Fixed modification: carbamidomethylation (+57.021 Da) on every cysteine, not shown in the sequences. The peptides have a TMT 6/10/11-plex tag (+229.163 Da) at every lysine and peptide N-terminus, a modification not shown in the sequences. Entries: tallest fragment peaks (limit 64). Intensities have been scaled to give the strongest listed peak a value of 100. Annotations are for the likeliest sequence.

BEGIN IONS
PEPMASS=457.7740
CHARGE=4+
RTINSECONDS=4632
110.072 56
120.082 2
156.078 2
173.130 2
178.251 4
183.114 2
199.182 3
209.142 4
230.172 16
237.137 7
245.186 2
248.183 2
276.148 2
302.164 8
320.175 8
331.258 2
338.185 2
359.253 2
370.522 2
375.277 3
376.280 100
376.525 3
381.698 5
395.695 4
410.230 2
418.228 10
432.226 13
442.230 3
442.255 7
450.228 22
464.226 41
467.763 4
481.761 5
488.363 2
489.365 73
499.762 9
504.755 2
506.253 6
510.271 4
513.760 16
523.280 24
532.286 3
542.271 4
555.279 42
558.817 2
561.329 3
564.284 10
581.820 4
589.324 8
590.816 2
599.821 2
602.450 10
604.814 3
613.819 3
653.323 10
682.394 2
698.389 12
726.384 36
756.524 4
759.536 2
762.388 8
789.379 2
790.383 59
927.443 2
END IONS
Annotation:
y1: 376.280
y2: 489.365
b4: 790.383
imm H: 110.072
b7-18^2: 555.279
b5^2: 464.226
b4-64: 726.384
tag ion: 230.172
b6^2: 513.760
b3: 653.323
b7^2: 564.284
y3: 602.450
a4: 762.388
b3-64: 589.324
HVT-18 internal: 320.175
HV internal: 237.137
b2-64: 442.255
b2: 506.253
b4^2: 395.695
HV-28 internal: 209.142
b8-18^2: 604.814
b7^3: 376.525
b8^2: 613.819
imm F: 120.082
y2^2: 245.186
y1-17: 359.253
b5: 927.443
HVT internal: 338.185
b6-18^2: 504.755
Leading candidate: M(+15.99)EFHHVTVLLK (prob. 99%)
PTMs: oxidation on M1; Formula: C79[13C]8H140N18[15N]2O20S; Matched intensity: 76%; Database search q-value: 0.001; Organism: Desulfitobacterium hafniense; Order taken from the database: M1-E2

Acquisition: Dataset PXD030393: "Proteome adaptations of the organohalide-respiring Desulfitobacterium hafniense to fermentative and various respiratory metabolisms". In terms of species, the sample is from Desulfitobacterium hafniense DCB-2. The sample: strain: DCB-2; material: cells; extract: OFF-Gel peptide fraction; fraction: 10. The peptides come from proteins digested with trypsin. Instrument: Orbitrap Fusion Lumos; fragmentation: HCD.